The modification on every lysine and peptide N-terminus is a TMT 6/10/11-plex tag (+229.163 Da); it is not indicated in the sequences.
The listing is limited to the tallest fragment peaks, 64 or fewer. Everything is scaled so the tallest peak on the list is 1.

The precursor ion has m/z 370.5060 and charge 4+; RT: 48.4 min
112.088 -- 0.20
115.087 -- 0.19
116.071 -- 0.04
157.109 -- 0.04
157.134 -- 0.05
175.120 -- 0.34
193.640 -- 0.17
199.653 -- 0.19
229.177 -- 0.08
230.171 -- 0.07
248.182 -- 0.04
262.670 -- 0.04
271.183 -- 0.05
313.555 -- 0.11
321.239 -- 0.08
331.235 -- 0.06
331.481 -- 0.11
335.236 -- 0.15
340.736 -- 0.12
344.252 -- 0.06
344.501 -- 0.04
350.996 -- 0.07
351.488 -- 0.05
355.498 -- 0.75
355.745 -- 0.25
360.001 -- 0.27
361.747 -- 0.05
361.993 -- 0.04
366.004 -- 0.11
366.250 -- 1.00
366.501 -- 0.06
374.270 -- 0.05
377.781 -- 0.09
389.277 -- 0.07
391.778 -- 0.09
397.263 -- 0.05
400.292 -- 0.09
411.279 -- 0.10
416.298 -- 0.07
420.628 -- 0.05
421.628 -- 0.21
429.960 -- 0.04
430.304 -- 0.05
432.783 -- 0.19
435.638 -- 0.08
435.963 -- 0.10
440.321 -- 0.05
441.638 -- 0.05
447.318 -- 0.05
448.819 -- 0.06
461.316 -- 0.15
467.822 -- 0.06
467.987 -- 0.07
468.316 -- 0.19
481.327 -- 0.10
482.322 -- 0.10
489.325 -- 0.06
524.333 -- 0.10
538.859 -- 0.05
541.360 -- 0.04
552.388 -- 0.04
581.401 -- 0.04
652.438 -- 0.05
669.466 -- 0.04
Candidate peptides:
* RVIAIRPIRR, probability 0.90
Molecular formula: C63[13C]4H124N23[15N]O13; Calculated mass: 1477.9884 Da; Precursor mass error: +4.4 ppm; Species: Homo sapiens; Residues whose order the peaks leave open: V2-A4, P7-R9
Ion assignments: 112.088 Imm-R-NH3, 157.109 y(1)-H2O, 175.120 y(1), 193.640 b(1)++, 230.171 tag ion, 262.670 y(4)-NH3++, 271.183 y(4)++, 313.555 b(6)+++, 335.236 b(4)++, 366.004 prec-H2O++++, 366.250 prec-NH3++++, 366.501 prec-NH3++++ iso1, 391.778 b(5)++, 397.263 y(6)-NH3++, 432.783 y(7)-NH3++, 435.638 b(9)+++, 461.316 b(6)-NH3++, 468.316 b(2)-NH3, 489.325 y(8)-NH3++, 524.333 y(4)-NH3, 538.859 y(9)-NH3++, 541.360 y(4), 581.401 b(3)-NH3, 652.438 b(4)-NH3, 669.466 b(4)

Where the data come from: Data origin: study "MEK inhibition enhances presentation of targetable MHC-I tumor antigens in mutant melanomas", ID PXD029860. Sample species: Homo sapiens. The sample: strain: SK-MEL-28; material: melanoma cells. The proteins were cleaved with trypsin. Instrument = Orbitrap Exploris 480; fragmentation = HCD.